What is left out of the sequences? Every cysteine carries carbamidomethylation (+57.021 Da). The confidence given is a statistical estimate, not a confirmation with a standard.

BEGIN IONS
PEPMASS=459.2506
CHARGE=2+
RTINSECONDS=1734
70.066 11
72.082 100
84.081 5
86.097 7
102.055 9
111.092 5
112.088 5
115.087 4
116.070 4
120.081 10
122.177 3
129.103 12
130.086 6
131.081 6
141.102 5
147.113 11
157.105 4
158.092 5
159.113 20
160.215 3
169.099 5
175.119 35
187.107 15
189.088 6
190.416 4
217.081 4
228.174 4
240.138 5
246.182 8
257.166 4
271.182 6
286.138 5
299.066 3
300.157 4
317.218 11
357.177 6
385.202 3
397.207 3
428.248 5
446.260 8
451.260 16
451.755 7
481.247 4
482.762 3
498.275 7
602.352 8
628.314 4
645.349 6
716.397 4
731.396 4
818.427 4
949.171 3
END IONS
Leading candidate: VSEGVEAVK [very high]
Chemical formula: C39H68N10O15
Calculated mass: 916.4866 Da
Bonds covered: 7 of 8
From protein: Stress response regulator gls24 homolog (SP_1804, A0A0H2URD5)
Measured neutral mass: 916.487 Da
Identified fragments:
V immonium: 72.082
a2: 159.113
b2: 187.107
y1-H2O: 129.103
y1: 147.113
y3: 317.218
E immonium: 102.055
y4: 446.260
y6: 602.352
y2: 246.182
y1-NH3: 130.086
internal SE-CO: 189.088
internal GVEA: 357.177
y4-H2O: 428.248
b2-H2O: 169.099
K-NH3 immonium: 84.081
internal EGV: 286.138
y7: 731.396
internal VEA: 300.157
internal SE: 217.081
y8: 818.427

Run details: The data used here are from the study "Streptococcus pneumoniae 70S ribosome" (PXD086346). The sample was obtained from Streptococcus pneumoniae TIGR4. The sample: strain: TIGR4; material: purified 70S ribosome; extract: in-gel trypsin digest, three gel slices. Digest: trypsin. Acquired on Q Exactive HF.